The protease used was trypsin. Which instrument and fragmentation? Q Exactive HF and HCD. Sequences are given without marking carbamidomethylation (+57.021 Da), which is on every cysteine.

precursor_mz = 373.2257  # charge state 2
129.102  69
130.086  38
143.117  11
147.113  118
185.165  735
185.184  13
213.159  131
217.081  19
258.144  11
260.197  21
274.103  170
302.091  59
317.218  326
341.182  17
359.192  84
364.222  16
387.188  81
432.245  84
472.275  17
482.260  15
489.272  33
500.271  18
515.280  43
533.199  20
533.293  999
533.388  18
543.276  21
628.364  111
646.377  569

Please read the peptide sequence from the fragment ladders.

The precursor's neutral mass is 744.437 Da, given m/z 373.2257 and charge 2+.

y ladder, starting at 19.018 for water plus a proton, read from the C-terminus:
y1 147.113: +128.095 = K
y2 260.197: +113.084 = L/I
y3 317.218: +57.021 = G
y4 432.245: +115.027 = D
y5 533.293: +101.048 = T
y6 646.377: +113.084 = L/I
Gap between the last y ion and the whole peptide (MH+): 99.07 = V

The matched peptide reads VLTDGLK and has a calculated mass of 744.438 Da. Caveat: nothing in these steps tells L from I.

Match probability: 0.99
What each peak is: y1+ 147.11 | y2+ 260.20 | y3+ 317.22 | y4+ 432.25 | y5+ 533.29 | y6+ 646.38 | b2+ 213.16 | y1-H2O+ 129.10 | y1-NH3+ 130.09 | y5-H2O+ 515.28 | y5-H2O++ 258.14 | y6-H2O+ 628.36 | a2+ 185.17 | parent-H2O++ 364.22 | internal-TD 217.08 | internal-TDG 274.10 | internal-LTDG 387.19